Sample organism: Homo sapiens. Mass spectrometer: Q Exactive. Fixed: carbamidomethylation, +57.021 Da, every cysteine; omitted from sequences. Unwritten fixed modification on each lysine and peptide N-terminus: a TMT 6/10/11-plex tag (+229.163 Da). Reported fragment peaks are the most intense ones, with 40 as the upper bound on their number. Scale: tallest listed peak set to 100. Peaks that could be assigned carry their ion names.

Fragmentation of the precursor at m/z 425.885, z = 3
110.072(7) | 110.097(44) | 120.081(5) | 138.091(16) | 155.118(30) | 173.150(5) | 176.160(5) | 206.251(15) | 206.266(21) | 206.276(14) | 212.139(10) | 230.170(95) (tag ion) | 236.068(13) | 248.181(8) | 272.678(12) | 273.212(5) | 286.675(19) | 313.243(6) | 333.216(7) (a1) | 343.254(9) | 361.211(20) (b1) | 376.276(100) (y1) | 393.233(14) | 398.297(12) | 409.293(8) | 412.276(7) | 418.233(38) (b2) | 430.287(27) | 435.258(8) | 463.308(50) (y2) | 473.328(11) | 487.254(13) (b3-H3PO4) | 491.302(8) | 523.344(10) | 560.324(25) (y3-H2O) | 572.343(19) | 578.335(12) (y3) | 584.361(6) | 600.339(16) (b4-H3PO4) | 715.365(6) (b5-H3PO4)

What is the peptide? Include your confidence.
MGS[Phospho]LDSK (prob. 0.99)

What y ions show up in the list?
y1, y2 and y3.

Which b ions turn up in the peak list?
b1 and b2.